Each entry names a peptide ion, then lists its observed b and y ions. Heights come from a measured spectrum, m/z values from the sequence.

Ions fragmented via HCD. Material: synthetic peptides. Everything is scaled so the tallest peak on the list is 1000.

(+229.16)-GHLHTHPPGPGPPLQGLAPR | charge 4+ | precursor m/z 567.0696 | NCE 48
912.500;546 b6
851.510;477 y8
775.441;372 b5
754.457;174 y7
674.394;604 b4
660.362;151 y19 3+
659.354;523 b11 2+
641.373;593 y6
582.317;756 b9 2+
580.333;35 y12 2+
537.335;826 b3
513.314;826 y5
505.280;256 b7 2+
456.754;791 b6 2+
456.293;140 y4
439.905;58 b11 3+
426.259;47 y8 2+
424.251;1000 b2
388.547;302 b9 3+
388.224;93 b5 2+
343.209;279 y3
337.700;174 b4 2+
337.189;35 b7 3+
321.190;128 y6 2+
304.838;23 b6 3+
287.192;163 b1
272.172;488 y2
175.119;419 y1

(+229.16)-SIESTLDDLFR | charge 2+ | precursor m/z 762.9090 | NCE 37
1350.699;110 b10
1208.616;170 y10
1203.631;180 b9
1095.532;200 y9
1090.547;910 b8
975.520;410 b7
966.489;250 y8
879.457;60 y7
860.493;110 b6
778.409;50 y6
747.409;300 b5
665.325;70 y5
646.361;170 b4
559.329;350 b3
550.298;770 y4
435.271;1000 y3
430.286;220 b2
322.187;80 y2
317.202;370 b1
175.119;550 y1

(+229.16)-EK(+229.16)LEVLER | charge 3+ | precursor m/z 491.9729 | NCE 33
650.400;1000 b7 2+
585.879;778 b6 2+
558.353;222 y7 2+
529.337;889 b5 2+
516.314;222 y4
479.802;889 b4 2+
415.281;111 b3 2+
358.739;111 b2 2+
175.119;889 y1

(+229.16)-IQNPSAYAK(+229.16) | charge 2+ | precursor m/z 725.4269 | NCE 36
1107.600;350 y8
1074.578;140 b8
1003.541;210 b7
979.541;300 y7
865.498;1000 y6
840.478;230 b6
769.441;150 b5
768.445;130 y5
682.409;70 b4
681.413;190 y4
610.376;330 y3
585.356;710 b3
471.313;630 b2
447.313;350 y2
433.253;20 y6 2+
376.276;410 y1
343.254;600 b1

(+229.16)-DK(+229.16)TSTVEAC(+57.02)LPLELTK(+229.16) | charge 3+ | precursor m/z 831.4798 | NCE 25
1563.845;100 b10
1450.761;30 b9
1290.731;20 b8
1273.739;30 y9
1219.693;30 b7
1202.702;40 y8
1090.651;10 b6
1074.621;20 y15 2+
1059.082;40 b15 2+
1042.671;60 y7
1008.558;110 b14 2+
952.016;190 b13 2+
929.587;790 y6
887.495;110 b12 2+
782.426;1000 b10 2+
725.884;450 b9 2+
719.450;110 y4
645.869;120 b8 2+
610.350;130 b7 2+
590.407;130 y3
545.829;50 b6 2+
521.839;70 y7 2+
496.295;20 b5 2+
477.323;130 y2
465.297;280 y6 2+
376.276;80 y1
345.197;20 b1

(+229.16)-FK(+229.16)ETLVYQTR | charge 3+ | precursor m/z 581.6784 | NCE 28
1009.531;54 y8
880.489;140 y7
784.958;172 b9 2+
779.441;75 y6
734.434;237 b8 2+
683.898;129 y9 2+
670.405;290 b7 2+
666.357;140 y5
588.873;1000 b6 2+
539.339;667 b5 2+
482.797;333 b4 2+
432.273;527 b3 2+
404.225;32 y3
377.239;97 b1
367.752;194 b2 2+
276.167;43 y2
175.119;516 y1

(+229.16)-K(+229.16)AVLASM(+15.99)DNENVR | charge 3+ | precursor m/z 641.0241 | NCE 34
1164.531;30 y10
1051.447;50 y9
1028.687;10 b6
980.410;40 y8
941.655;30 b5
893.378;20 y7
873.977;30 b12 2+
870.618;50 b4
824.442;60 b11 2+
767.421;50 b10 2+
757.534;60 b3
746.343;120 y6
702.900;40 b9 2+
658.465;40 b2
645.878;170 b8 2+
631.316;450 y5
588.365;40 b7 2+
517.273;50 y4
514.847;290 b6 2+
490.709;20 y8 2+
471.331;520 b5 2+
435.812;670 b4 2+
388.230;150 y3
379.270;1000 b3 2+
329.736;350 b2 2+
294.218;140 b1 2+
274.187;30 y2
175.119;320 y1

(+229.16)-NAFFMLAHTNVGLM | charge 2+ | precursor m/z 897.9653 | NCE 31
1161.608;70 b8
1086.543;20 y10
1024.549;590 b7
953.512;340 b6
842.419;50 y8
840.428;290 b5
823.440;370 b13 2+
771.382;100 y7
766.898;1000 b12 2+
738.387;770 b11 2+
709.387;180 b4
688.853;940 b10 2+
634.323;30 y6
631.831;590 b9 2+
581.307;400 b8 2+
562.319;110 b3
419.232;20 y4
415.250;80 b2
344.213;70 b1
320.164;20 y3
150.058;20 y1

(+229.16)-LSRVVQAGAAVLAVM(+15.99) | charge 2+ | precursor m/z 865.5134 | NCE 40
1281.784;40 b11
1182.716;110 b10
1111.678;40 b9
1040.641;20 b8
912.583;20 b6
784.524;10 b5
733.456;40 b13 2+
697.938;100 b12 2+
641.396;430 b11 2+
591.861;1000 b10 2+
586.387;30 b3
556.343;580 b9 2+
520.824;170 b8 2+
492.314;50 b7 2+
430.286;10 b2
343.254;40 b1
336.159;20 y3
265.122;170 y2
166.053;420 y1

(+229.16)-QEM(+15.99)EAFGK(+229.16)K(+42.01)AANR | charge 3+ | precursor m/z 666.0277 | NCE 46
1233.727;30 y9
1162.689;40 y8
1015.621;90 y7
958.600;20 y6
834.386;20 b5
763.349;40 b4
698.371;20 b8 2+
681.888;80 y10 2+
634.307;40 b3
617.367;170 y9 2+
601.342;150 y5
581.848;90 y8 2+
508.314;90 y7 2+
487.271;520 b2
479.803;40 y6 2+
431.236;210 y4
360.199;180 y3
358.229;1000 b1
289.162;140 y2
175.119;960 y1
120.081;370 Imm-F

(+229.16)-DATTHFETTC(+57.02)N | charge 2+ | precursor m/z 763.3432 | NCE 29
1233.595;20 b9
1132.547;40 b8
1031.500;150 b7
908.357;20 y7
902.457;120 b6
771.298;30 y6
755.389;350 b5
697.316;90 b10 2+
624.229;30 y5
618.330;310 b4
617.301;150 b9 2+
566.777;410 b8 2+
517.282;100 b3
516.253;1000 b7 2+
495.187;80 y4
451.732;410 b6 2+
416.234;40 b2
394.139;150 y3
378.198;690 b5 2+
345.197;70 b1
293.091;470 y2
133.061;20 y1

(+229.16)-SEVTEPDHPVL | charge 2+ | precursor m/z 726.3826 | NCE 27
1124.542;550 b8
1006.520;10 y9
987.483;400 b7
872.456;10 b6
775.404;430 b5
677.362;200 y6
660.835;920 b10 2+
646.361;60 b4
611.301;230 b9 2+
580.309;10 y5
562.775;1000 b8 2+
545.313;70 b3
465.282;110 y4
446.245;50 b2
328.223;780 y3
317.202;20 b1
231.170;40 y2

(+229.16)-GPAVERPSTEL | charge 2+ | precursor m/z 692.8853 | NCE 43
1098.579;180 y10
1001.526;70 y9
930.489;70 y8
831.421;60 y7
702.378;220 y6
683.393;520 b5
627.338;130 b10 2+
562.817;30 b9 2+
554.350;1000 b4
546.277;260 y5
512.293;30 b8 2+
468.777;30 b7 2+
455.282;890 b3
449.224;10 y4
420.250;290 b6 2+
384.244;50 b2
362.192;40 y3
287.192;630 b1
261.145;40 y2
132.102;70 y1